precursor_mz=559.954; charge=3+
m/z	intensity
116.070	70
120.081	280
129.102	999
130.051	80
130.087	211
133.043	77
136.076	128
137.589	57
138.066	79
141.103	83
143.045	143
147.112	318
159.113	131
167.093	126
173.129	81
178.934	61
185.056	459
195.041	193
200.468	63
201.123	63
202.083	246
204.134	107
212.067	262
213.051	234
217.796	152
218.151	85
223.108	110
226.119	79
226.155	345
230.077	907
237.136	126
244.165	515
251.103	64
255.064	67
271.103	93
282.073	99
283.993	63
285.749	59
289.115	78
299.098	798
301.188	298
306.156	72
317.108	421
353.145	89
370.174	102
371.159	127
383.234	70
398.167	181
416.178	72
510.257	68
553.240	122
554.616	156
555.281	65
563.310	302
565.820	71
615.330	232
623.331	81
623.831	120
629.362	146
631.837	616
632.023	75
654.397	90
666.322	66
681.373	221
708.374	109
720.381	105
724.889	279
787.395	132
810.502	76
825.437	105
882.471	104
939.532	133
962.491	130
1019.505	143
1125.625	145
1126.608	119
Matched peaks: 129.10 [y_1-H2O], 230.08 [b_2], 299.10 [b_3-H2O], 631.84 [y_9²⁺], 244.17 [y_2], 317.11 [b_3], 226.16 [y_2-H2O], 147.11 [y_1], 563.31 [y_8²⁺], 724.89 [y_11²⁺], 212.07 [b_2-H2O], 202.08 [a_2], 213.05 [b_2-NH3], 681.37 [y_10²⁺], 130.09 [y_1-NH3], 398.17 [b_4-H2O], 1125.63 [y_8], 939.53 [y_7], 237.14 [internal VH], 553.24 [b_5], 623.83 [y_9-NH3²⁺+i], 654.40 [y_5], 623.33 [y_9-NH3²⁺], 226.12 [internal PQ], 289.12 [a_3], 810.50 [y_6], 416.18 [b_4]
Top hit: DNSVHWERPQK(cam)PK, 0.70

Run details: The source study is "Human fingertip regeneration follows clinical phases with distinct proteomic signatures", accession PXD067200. Taxonomy: Homo sapiens. Wound fluid proteins separated by gel; gel regions excised, reduced, alkylated, in-gel trypsin digested; retention time peptide standards spiked; nano-LC with trap column, 90 min gradient; Q Exactive HF data-dependent acquisition, label-free. Sample details: material: wound fluid; clinical group: fingertip amputation wound; treatment: silicone finger cap. The proteins underwent trypsin digestion. These spectra were measured on Q Exactive HF.